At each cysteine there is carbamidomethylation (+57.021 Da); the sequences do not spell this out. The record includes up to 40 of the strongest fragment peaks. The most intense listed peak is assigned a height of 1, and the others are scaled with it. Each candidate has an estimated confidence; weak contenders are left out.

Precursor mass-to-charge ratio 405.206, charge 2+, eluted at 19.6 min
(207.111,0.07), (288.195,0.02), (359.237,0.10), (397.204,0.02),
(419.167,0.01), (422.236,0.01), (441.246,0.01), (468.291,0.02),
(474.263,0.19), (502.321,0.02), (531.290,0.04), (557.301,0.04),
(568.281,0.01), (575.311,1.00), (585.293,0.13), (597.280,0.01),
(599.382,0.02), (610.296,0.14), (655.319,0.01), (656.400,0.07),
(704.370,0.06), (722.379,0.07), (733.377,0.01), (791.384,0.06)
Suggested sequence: SFTDALR (prob. 0.99)
Modifications: none; Observed mass: 808.397 Da; Residues whose order the peaks leave open: A5-R7
Interpreted peaks:
575.311,y5
474.263,y4
359.237,y3
207.111,a2
722.379,y6
704.370,y6-H2O
557.301,y5-H2O

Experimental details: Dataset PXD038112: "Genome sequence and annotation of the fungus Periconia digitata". Organism: Periconia digitata. Experimental condition: strain: Y3 (CNCM I-4278); material: mycelium. The proteins underwent trypsin digestion. Data acquired on timsTOF Pro.